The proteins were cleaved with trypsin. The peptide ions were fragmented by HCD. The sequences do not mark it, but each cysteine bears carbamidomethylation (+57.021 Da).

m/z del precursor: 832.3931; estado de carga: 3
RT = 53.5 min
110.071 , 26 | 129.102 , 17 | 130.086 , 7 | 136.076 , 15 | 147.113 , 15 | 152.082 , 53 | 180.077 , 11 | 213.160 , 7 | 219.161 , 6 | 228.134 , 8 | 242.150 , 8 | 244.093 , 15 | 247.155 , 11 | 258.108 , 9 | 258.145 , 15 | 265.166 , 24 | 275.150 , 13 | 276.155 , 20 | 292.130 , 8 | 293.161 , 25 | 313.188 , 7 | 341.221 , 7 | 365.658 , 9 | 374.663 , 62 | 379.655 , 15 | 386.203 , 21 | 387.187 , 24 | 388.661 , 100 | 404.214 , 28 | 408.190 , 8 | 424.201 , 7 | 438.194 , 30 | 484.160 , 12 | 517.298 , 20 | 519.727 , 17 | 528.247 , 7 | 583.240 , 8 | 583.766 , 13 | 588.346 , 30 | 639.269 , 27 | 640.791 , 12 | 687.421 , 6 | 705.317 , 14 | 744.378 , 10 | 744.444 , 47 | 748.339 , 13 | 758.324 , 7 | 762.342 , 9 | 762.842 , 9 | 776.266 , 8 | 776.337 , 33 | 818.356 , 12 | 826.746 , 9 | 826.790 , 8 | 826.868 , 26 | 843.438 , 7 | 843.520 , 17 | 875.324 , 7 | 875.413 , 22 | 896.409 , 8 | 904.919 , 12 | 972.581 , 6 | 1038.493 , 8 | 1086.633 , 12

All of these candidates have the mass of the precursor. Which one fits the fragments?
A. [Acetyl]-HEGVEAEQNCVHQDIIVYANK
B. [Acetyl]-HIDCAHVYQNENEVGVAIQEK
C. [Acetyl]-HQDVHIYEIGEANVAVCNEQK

B = [Acetyl]-HIDCAHVYQNENEVGVAIQEK. Tally of matched b and y ions: 2 for A, 10 for B and 3 for C.

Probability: 99%
Assignments: 110.071: imm(H), 129.102: y1-H2O, 130.086: y1-NH3, 136.076: imm(Y), 147.113: y1, 152.082: a1, 180.077: b1, 228.134: int GVA, 242.150: int IQ, 244.093: int NE, 258.108: int QE, 258.145: y2-H2O, 265.166: a2, 275.150: b2-H2O, 276.155: y2, 292.130: int YQ, 293.161: b2, 313.188: int AIQ, 341.221: int GVAI, 379.655: b6-H2O^2, 386.203: y3-H2O, 387.187: y3-NH3, 388.661: b6^2, 404.214: y3, 408.190: b3, 438.194: b7^2, 484.160: int DCAH, 517.298: y4, 519.727: b8^2